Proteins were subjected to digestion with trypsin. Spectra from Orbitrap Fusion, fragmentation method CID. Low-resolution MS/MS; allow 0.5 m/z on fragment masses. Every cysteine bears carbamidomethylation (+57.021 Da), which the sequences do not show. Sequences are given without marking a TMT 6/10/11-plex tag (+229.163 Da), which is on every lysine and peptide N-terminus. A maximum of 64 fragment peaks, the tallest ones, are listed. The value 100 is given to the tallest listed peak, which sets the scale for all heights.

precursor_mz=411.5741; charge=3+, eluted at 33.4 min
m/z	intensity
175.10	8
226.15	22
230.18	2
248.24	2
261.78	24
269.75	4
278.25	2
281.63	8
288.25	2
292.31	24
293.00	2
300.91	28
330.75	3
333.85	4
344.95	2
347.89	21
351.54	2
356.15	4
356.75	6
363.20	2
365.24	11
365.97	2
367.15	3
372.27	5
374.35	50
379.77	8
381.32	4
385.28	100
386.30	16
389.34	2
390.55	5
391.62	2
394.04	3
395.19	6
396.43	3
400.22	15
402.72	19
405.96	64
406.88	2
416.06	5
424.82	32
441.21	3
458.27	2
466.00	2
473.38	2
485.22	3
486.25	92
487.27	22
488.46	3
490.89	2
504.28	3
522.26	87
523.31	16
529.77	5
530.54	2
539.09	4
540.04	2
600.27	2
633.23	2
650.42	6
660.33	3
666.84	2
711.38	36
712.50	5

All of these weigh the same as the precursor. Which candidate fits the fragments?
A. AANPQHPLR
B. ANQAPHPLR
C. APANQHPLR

AANPQHPLR, listed as A.

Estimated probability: 0.99
Matched peaks:
175.10 y1
288.25 y2
385.28 y3
522.26 y4
261.78 y4++
650.42 y5
374.35 y6++
372.27 b2
486.25 b3
292.31 b4++
711.38 b5
356.15 b5++
424.82 b6++
473.38 b7++
529.77 b8++
386.30 y3 M+1
487.27 b3 M+1
523.31 y4 M+1
712.50 b5 M+1